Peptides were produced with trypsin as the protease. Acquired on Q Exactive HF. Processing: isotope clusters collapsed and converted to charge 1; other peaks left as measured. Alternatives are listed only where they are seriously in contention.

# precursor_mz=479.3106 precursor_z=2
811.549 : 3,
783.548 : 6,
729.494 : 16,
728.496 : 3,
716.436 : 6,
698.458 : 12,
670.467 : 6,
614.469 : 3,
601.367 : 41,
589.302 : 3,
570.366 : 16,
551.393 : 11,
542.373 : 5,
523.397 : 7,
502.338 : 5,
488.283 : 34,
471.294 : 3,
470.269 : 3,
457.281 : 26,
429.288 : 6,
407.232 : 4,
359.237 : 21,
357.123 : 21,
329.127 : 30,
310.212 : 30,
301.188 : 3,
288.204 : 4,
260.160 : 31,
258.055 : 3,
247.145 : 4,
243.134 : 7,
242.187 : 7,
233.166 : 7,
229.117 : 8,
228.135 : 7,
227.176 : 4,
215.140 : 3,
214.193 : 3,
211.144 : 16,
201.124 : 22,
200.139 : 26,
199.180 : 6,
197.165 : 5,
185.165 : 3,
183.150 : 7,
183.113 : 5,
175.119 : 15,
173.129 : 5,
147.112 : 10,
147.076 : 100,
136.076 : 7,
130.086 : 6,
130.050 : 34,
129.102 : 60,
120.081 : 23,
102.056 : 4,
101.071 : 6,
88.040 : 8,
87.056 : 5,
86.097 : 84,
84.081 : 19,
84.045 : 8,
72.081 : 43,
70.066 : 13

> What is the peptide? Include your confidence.
KIPLVFLQ
Conf.: good

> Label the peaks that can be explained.
y1+: 147.076
y2+: 260.160
y3+: 407.232
y6+: 716.436
b2+: 242.187
b5+: 551.393
b6+: 698.458
b7+: 811.549
y1-NH3+: 130.050
y2-NH3+: 243.134
a2+: 214.193
a5+: 523.397
a6+: 670.467
a7+: 783.548
int(IP-CO): 183.150
int(IP): 211.144
int(VF): 247.145
int(PLV): 310.212
int(PLVF): 457.281
int(PLVFL): 570.366
immonium P: 70.066
immonium V: 72.081
immonium Q-NH3: 84.045
immonium K-NH3: 84.081
immonium L/I: 86.097
immonium Q: 101.071
immonium F: 120.081